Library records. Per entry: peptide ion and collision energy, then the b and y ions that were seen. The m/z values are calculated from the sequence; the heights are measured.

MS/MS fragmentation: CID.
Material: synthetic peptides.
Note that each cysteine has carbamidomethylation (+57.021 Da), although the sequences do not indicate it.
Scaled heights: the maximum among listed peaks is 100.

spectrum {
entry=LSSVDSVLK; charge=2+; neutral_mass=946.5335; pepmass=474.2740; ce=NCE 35
1) 147.113=2 y1
2) 201.123=29 b2
3) 260.197=8 y2
4) 288.155=1 b3
5) 359.265=4 y3
6) 374.216=13 y7++
7) 387.224=3 b4
8) 417.732=2 y8++
9) 446.297=9 y4
10) 502.251=4 b5
11) 561.324=34 y5
12) 660.393=13 y6
13) 688.351=2 b7
14) 747.425=100 y7
15) 801.435=2 b8
16) 834.457=19 y8
}

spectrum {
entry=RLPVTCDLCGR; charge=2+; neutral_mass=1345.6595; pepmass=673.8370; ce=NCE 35
1) 232.140=1 y2
2) 270.192=4 b2
3) 392.171=2 y3
4) 466.314=4 b4
5) 478.255=1 b8++
6) 505.255=94 y4
7) 539.244=4 y9++
8) 558.270=1 b9++
9) 567.361=4 b5
10) 586.781=1 b10++
11) 595.786=2 y10++
12) 620.282=5 y5
13) 727.392=3 b6
14) 780.313=4 y6
15) 842.419=100 b7
16) 881.360=6 y7
17) 955.503=11 b8
18) 980.429=2 y8
19) 1077.482=29 y9
20) 1115.534=7 b9
21) 1172.555=6 b10
22) 1190.566=12 y10
}

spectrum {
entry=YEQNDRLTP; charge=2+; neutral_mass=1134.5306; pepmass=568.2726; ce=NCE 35
1) 217.118=6 y2
2) 293.113=5 b2
3) 358.190=2 y6++
4) 421.172=5 b3
5) 422.220=7 y7++
6) 460.217=3 b7++
7) 486.303=3 y4
8) 486.741=5 y8++
9) 510.741=100 b8++
10) 535.215=5 b4
11) 601.330=3 y5
12) 650.242=3 b5
13) 715.373=6 y6
14) 806.343=2 b6
15) 843.432=5 y7
16) 919.427=17 b7
17) 1020.474=79 b8
}

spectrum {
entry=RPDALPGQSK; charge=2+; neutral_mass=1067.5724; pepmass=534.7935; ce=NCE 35
1) 234.145=19 y2
2) 254.161=33 b2
3) 325.685=2 b6++
4) 354.195=1 b7++
5) 362.203=4 y3
6) 369.188=50 b3
7) 418.225=2 b8++
8) 419.225=5 y4
9) 440.225=19 b4
10) 456.743=2 y9++
11) 461.741=6 b9++
12) 516.278=88 y5
13) 553.309=100 b5
14) 629.362=5 y6
15) 650.362=4 b6
16) 700.399=58 y7
17) 707.383=16 b7
18) 815.426=27 y8
19) 835.442=55 b8
20) 912.479=15 y9
21) 922.474=23 b9
}

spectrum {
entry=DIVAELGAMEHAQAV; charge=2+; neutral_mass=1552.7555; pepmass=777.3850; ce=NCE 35
1) 328.187=2 b3
2) 399.224=2 b4
3) 513.755=3 y10++
4) 525.278=3 y5
5) 528.266=5 b5
6) 583.779=5 b11++
7) 613.795=2 y12++
8) 619.298=4 b12++
9) 641.350=12 b6
10) 654.321=6 y6
11) 663.330=2 y13++
12) 683.327=48 b13++
13) 698.372=5 b7
14) 718.846=100 b14++
15) 769.409=3 b8
16) 785.361=3 y7
17) 856.398=4 y8
18) 900.450=6 b9
19) 913.420=11 y9
20) 1026.504=3 y10
21) 1029.492=6 b10
22) 1155.546=1 y11
23) 1166.551=4 b11
24) 1226.583=2 y12
25) 1237.588=5 b12
26) 1365.647=12 b13
}

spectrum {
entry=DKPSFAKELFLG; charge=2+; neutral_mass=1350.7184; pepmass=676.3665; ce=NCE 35
1) 244.129=9 b2
2) 336.192=2 y3
3) 428.214=2 b4
4) 508.774=4 b9++
5) 554.805=30 y10++
6) 575.282=8 b5
7) 582.308=28 b10++
8) 618.853=42 y11++
9) 638.850=84 b11++
10) 646.320=11 b6
11) 706.413=7 y6
12) 774.414=7 b7
13) 777.451=12 y7
14) 903.457=3 b8
15) 924.519=6 y8
16) 1011.551=6 y9
17) 1016.541=18 b9
18) 1108.604=100 y10
19) 1163.609=12 b10
}